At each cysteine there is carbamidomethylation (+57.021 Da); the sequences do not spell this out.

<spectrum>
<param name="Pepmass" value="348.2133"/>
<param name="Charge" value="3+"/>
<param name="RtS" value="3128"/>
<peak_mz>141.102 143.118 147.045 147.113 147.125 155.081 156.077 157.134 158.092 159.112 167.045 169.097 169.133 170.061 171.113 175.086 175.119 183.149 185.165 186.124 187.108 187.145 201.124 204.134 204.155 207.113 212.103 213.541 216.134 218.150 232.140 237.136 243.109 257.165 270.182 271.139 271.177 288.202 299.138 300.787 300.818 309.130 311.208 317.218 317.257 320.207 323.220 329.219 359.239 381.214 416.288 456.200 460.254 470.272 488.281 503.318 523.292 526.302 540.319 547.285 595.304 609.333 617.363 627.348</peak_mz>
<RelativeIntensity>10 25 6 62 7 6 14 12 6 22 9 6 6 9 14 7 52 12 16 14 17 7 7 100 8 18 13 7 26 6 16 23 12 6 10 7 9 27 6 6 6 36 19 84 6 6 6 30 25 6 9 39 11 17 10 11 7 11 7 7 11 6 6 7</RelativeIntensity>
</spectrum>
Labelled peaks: int. LG-28 at 143.118, y1 at 147.113, y3(2+) at 159.112, int. LG at 171.113, y2-18 at 186.124, y2-17 at 187.108, y2 at 204.134, int. PN at 212.103, b2 at 216.134, int. VLG at 270.182, b3-18 at 311.208, y3 at 317.218, b3 at 329.219, y4 at 416.288, y5 at 503.318, b5-17 at 523.292, b5 at 540.319, b6-18 at 609.333, y6 at 617.363, b6 at 627.348
Peptide: SKLPNSVLGK
Certainty: 99%
Other possibilities: none found
PTMs: none
Chemical formula: C46H83N13O14
Calculated mass: 1041.6182 Da
Mass error: -0.2 ppm
Bond coverage: 8 of 9
Precursor neutral mass: 1041.618 Da
Order not shown by the fragments: S1-K2

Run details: Species sampled: Rattus norvegicus. Recorded for this sample: strain: Sprague-Dawley; material: liver; treatment: none (standard diet alone); dose: 0 mg/kg body weight; medium: standard diet; time: 12 weeks. Protease for the digest: trypsin. Acquired on Q Exactive with HCD.